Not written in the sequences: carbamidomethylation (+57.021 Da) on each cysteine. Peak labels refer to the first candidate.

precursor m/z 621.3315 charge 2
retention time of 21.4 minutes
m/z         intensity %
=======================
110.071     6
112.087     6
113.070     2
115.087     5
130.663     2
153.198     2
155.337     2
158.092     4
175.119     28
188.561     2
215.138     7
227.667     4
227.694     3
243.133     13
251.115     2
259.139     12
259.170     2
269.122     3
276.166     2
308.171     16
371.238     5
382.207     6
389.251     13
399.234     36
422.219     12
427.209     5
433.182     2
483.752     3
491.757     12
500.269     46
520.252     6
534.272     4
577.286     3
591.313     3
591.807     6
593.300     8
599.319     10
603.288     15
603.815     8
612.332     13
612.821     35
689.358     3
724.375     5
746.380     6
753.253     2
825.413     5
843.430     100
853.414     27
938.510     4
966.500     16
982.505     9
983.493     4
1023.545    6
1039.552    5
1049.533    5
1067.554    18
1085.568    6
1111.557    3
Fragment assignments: 175.119 -> y1 +R; 276.166 -> y2 +T; 389.251 -> y3 +I; 689.358 -> y6 +GNE; 746.380 -> y7 +G; 843.430 -> y8 +P; 422.219 -> y8^2; 500.269 -> y9^2 +R; 243.133 -> b2 +LE; 399.234 -> b3 +R; 724.375 -> b7; 853.414 -> b8 +E; 427.209 -> b8^2; 966.500 -> b9 +I; 483.752 -> b9^2; 1067.554 -> b10 +T; 534.272 -> b10^2; 158.092 -> y1-NH3; 259.139 -> y2-NH3; 825.413 -> y8-H2O; 982.505 -> y9-NH3; 491.757 -> y9-NH3^2; 1111.557 -> y10-NH3; 382.207 -> b3-NH3; 593.300 -> b6-NH3; 1049.533 -> b10-H2O; 215.138 -> a2; 371.238 -> a3; 1039.552 -> a10; 612.332 -> p-H2O^2; 612.821 -> p-NH3^2; 112.087 -> Imm-R-NH3
Call: LERPGGNEITR
Estimated confidence: 0.99
Other contenders: none
Calculated monoisotopic mass: 1240.6524 Da | Precursor mass error: -3.2 ppm | Intensity explained: 79% | Bond coverage: 8 of 10 | Source protein: Fibrinogen alpha chain (FGA, P02671) | Position in protein: 261-271 | Protein's organism: Homo sapiens | Observed mass: 1240.648 Da | Peptide ends: one end was not made by the enzyme | Residues whose order the peaks leave open: L1-E2, G6-N7

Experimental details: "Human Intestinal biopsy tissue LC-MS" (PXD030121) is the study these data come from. Source organism: Homo sapiens. Recorded for this sample: material: colon biopsy tissue; clinical group: severe ulcerative colitis; treatment: none (no infliximab history). Proteins were subjected to digestion with trypsin. Note that the data were acquired on Orbitrap Exploris 480 with HCD fragmentation.